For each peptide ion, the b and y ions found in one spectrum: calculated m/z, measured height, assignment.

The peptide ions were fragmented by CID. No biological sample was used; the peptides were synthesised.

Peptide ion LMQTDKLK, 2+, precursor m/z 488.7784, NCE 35
[147.11, 250] (y1)
[245.13, 333] (b2)
[252.16, 62] (y4++)
[260.20, 333] (y2)
[302.69, 167] (y5++)
[359.18, 83] (b6++)
[366.72, 396] (y6++)
[373.19, 229] (b3)
[388.29, 396] (y3)
[415.73, 188] (b7++)
[432.24, 854] (y7++)
[474.24, 500] (b4)
[503.32, 125] (y4)
[589.27, 271] (b5)
[604.37, 438] (y5)
[717.36, 188] (b6)
[732.43, 1000] (y6)
[830.44, 521] (b7)
[863.47, 125] (y7)

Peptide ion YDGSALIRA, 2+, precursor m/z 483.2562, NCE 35
[246.16, 250] (y2)
[279.10, 460] (b2)
[315.70, 20] (y6++)
[336.12, 80] (b3)
[344.21, 30] (y7++)
[359.24, 360] (y3)
[401.72, 20] (y8++)
[423.15, 240] (b4)
[438.73, 600] (b8++)
[472.32, 620] (y4)
[494.19, 120] (b5)
[543.36, 620] (y5)
[607.27, 160] (b6)
[630.39, 90] (y6)
[687.41, 1000] (y7)
[720.36, 170] (b7)
[802.44, 150] (y8)

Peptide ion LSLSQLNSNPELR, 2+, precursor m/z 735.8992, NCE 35
[288.20, 140] (y2)
[314.21, 10] (b3)
[401.24, 40] (b4)
[417.25, 30] (y3)
[514.30, 1000] (y4)
[529.30, 110] (b5)
[535.78, 20] (y9++)
[579.30, 110] (y10++)
[628.34, 320] (y5)
[635.84, 240] (y11++)
[642.38, 150] (b6)
[679.36, 30] (y12++)
[715.37, 410] (y6)
[756.43, 70] (b7)
[829.42, 880] (y7)
[843.46, 70] (b8)
[942.50, 570] (y8)
[957.50, 240] (b9)
[1054.55, 30] (b10)
[1070.56, 190] (y9)
[1157.59, 190] (y10)
[1183.60, 40] (b11)
[1270.68, 20] (y11)
[1296.68, 60] (b12)

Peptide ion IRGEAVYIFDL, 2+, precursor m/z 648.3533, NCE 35
[247.13, 80] (y2)
[394.20, 250] (y3)
[395.22, 80] (b7++)
[451.76, 260] (b8++)
[456.26, 80] (b4)
[507.28, 140] (y4)
[525.29, 240] (b9++)
[527.29, 120] (b5)
[582.81, 1000] (b10++)
[591.81, 130] (y10++)
[626.36, 860] (b6)
[670.34, 210] (y5)
[769.41, 30] (y6)
[789.43, 380] (b7)
[840.45, 40] (y7)
[902.51, 730] (b8)
[1026.51, 20] (y9)
[1049.58, 360] (b9)
[1164.60, 50] (b10)
[1182.62, 10] (y10)

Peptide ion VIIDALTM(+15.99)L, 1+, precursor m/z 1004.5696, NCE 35
[380.18, 50] (y3)
[493.27, 90] (y4)
[512.31, 210] (b5)
[564.31, 60] (y5)
[625.39, 290] (b6)
[679.33, 140] (y6)
[726.44, 320] (b7)
[792.42, 190] (y7)
[873.48, 1000] (b8)

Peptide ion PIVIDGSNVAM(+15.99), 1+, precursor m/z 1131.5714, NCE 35
[336.16, 20] (y3)
[423.30, 110] (b4)
[450.20, 30] (y4)
[537.23, 40] (y5)
[538.32, 130] (b5)
[594.26, 150] (y6)
[595.34, 70] (b6)
[682.38, 80] (b7)
[709.28, 870] (y7)
[796.42, 230] (b8)
[822.37, 730] (y8)
[895.49, 1000] (b9)
[921.43, 390] (y9)
[966.53, 820] (b10)
[1034.52, 10] (y10)